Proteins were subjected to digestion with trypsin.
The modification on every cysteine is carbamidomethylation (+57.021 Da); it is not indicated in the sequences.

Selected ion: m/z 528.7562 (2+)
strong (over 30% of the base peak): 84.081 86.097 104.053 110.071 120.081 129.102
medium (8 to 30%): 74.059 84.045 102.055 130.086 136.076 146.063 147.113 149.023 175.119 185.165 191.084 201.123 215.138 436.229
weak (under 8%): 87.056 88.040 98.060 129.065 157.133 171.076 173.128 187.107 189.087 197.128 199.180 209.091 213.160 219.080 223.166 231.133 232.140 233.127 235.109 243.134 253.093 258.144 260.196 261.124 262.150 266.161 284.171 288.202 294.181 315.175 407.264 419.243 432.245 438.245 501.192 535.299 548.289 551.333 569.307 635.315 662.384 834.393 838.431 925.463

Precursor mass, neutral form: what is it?
1055.498 Da, calculated as (m/z − 1.00728) × 2.

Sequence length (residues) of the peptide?
10 amino acid residues.

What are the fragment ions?
147.113 (y1 +K), 294.181 (y2 +F), 407.264 (y3 +L), 838.431 (y8), 925.463 (y9 +S), 219.080 (b2 +MS), 129.102 (y1-H2O), 130.086 (y1-NH3), 191.084 (a2), 74.059 (imm. T), 84.045 (imm. E-H2O), 84.081 (imm. K-NH3), 86.097 (imm. L/I), 102.055 (imm. E), 104.053 (imm. M), 120.081 (imm. F)

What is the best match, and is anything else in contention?
MSGSGTELFK
Chance of being right: 99%
Other candidates: none close

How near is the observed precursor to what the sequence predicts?
The theoretical m/z is 528.7551, which gives an error of +2.0 ppm.